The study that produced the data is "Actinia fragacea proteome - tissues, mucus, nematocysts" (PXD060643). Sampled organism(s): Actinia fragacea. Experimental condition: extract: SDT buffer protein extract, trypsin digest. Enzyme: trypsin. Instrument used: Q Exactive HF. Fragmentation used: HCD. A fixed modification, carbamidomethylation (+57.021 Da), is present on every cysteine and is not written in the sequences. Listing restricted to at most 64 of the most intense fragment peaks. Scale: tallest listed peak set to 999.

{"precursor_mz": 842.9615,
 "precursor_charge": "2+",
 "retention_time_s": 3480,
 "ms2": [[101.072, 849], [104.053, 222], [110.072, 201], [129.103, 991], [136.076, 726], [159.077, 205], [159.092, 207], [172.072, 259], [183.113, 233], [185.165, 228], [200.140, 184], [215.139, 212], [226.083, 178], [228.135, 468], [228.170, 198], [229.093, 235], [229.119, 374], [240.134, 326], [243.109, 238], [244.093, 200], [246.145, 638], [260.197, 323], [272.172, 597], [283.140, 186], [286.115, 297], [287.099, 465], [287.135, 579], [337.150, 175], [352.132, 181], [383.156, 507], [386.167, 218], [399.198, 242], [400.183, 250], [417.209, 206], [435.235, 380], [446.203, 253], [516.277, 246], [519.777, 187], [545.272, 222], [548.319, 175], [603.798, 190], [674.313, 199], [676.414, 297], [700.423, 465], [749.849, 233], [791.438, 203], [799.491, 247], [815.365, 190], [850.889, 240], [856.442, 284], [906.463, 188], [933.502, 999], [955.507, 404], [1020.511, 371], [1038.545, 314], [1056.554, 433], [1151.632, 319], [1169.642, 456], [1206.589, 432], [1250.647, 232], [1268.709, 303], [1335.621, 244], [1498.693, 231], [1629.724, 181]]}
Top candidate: VKQLEEEVTLVGNNL
Confidence in the match: 0.99
Explained intensity: 31%
Bonds covered: 7 of 14
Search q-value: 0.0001
Precursor neutral mass: 1683.908 Da
Peptide ends: one end was not made by the enzyme
Residues whose order the peaks leave open: V1-K2, Q3-E7, G12-N13, N14-L15
Fragment assignments: 246.145 is y2 | 417.209 is y4 | 516.277 is y5 | 228.170 is b2 | 856.442 is b7 | 955.507 is b8 | 1056.554 is b9 | 1169.642 is b10 | 1268.709 is b11 | 228.135 is y2-H2O | 229.119 is y2-NH3 | 399.198 is y4-H2O | 400.183 is y4-NH3 | 1038.545 is b9-H2O | 519.777 is b9-H2O²⁺ | 1151.632 is b10-H2O | 286.115 is internal-GNN | 101.072 is imm Q